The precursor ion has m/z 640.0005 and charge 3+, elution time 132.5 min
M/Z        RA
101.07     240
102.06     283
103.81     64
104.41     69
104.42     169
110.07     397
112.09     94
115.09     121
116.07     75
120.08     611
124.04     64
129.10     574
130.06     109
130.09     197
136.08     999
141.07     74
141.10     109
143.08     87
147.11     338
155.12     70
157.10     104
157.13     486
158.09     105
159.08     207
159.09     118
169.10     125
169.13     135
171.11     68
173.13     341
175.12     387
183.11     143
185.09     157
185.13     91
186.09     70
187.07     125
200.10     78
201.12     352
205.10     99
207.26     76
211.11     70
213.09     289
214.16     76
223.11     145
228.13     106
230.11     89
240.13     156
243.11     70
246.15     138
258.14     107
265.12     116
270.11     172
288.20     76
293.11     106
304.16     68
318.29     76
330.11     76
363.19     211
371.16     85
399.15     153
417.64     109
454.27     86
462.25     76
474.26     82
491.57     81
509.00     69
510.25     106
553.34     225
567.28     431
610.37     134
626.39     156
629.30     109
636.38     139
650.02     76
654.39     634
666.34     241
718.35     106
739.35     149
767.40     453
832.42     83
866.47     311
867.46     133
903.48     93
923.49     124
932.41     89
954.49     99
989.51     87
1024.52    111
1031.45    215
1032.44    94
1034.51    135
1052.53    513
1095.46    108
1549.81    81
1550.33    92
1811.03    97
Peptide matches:
1. RPVTVTPDGEVTVGFSEK, 0.99
Modified residues: none; Share of listed intensity explained: 39%; Protein match: Transcriptional regulator, Spx/MgsR family (L490_3266, A0ABR4RKT7); Location: 94-111; Taxon: Bordetella bronchiseptica; Residues whose order the peaks leave open: R1-T4, P7-D8, S16-E17
Identified fragments: 102.06 is E immonium; 112.09 is R-NH3 immonium; 120.08 is F immonium; 129.10 is y1-H2O; 130.09 is y1-NH3; 147.11 is y1; 258.14 is y2-H2O; 270.11 is int. PDG; 304.16 is int. VGF; 363.19 is y3; 371.16 is int. TPDG; 399.15 is int. PDGE; 454.27 is b4; 462.25 is b9^2+; 510.25 is y4; 553.34 is b5; 567.28 is y5; 636.38 is b6-H2O; 654.39 is b6; 666.34 is y6; 767.40 is y7; 866.47 is b8; 923.49 is b9; 1034.51 is b10-H2O; 1052.53 is b10

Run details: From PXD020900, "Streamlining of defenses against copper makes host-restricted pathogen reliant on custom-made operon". The sample was taken from Bordetella bronchiseptica. French press lysis; ultracentrifugation into soluble and insoluble fractions; short SDS-PAGE stacking, one gel slice per sample, in-gel trypsin digestion; nanoLC C18 500 mm, 170 min gradient; Q Exactive HCD top-15 DDA. For digestion, trypsin was used. Data were collected on Q Exactive.